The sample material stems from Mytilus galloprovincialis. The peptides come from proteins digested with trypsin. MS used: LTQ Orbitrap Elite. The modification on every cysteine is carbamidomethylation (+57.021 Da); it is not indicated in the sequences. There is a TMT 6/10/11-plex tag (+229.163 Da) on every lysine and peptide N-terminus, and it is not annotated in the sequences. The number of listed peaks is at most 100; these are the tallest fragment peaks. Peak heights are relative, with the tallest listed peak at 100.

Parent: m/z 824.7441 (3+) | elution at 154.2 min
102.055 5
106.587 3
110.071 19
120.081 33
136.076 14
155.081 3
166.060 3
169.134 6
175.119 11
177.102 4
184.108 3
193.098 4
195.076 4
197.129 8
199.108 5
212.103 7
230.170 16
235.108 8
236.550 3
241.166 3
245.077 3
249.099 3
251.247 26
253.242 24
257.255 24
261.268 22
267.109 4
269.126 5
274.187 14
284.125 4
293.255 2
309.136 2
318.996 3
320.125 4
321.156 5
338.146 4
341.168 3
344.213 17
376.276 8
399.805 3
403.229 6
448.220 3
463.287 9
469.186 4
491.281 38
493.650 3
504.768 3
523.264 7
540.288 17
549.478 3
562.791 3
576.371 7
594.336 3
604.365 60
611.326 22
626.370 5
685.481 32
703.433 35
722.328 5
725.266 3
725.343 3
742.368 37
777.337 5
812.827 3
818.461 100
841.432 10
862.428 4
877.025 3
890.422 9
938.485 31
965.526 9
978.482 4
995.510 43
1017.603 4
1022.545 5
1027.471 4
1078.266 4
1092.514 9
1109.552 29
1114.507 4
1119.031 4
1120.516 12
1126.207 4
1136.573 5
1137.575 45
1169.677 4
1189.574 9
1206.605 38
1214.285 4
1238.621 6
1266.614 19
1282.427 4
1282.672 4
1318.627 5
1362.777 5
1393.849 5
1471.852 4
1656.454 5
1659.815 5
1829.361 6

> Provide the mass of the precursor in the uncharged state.
2471.210 Da, where the mass equals 3 times (m/z − 1.00728).

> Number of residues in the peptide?
The peptide is 20 residues long.

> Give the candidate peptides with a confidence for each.
NFLVDFGDEPNGPVMAHEVR
Conf.: 99%

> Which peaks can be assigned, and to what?
102.06 E immonium
110.07 H immonium
120.08 F immonium
155.08 int. GP
169.13 int. PV-CO
175.12 y1
184.11 int. PN-CO
197.13 int. PV
212.10 int. PN
230.17 cleaved tag
245.08 int. DE
249.10 int. HE-H2O
267.11 int. HE
269.13 int. PNG
274.19 y2
320.13 int. DFG
338.15 int. AHE
344.21 b1
403.23 y3
463.29 a2
469.19 int. MAHE
491.28 b2
523.26 y4-NH3
540.29 y4
576.37 a3
604.37 b3
611.33 y5
703.43 b4
725.34 y6-NH3
742.37 y6
818.46 b5
841.43 y7
938.49 y8
965.53 b6
978.48 y9-NH3
995.51 y9
1022.55 b7
1092.51 y10-NH3
1109.55 y10
1137.58 b8
1189.57 y11-NH3
1206.61 y11
1238.62 a9
1266.61 b9
1318.63 y12-NH3

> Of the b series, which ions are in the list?
b1, b2, b3, b4, b5, b6, b7, b8 and b9.

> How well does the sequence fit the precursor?
Against the calculated m/z of 824.7442, the error is -0.1 ppm.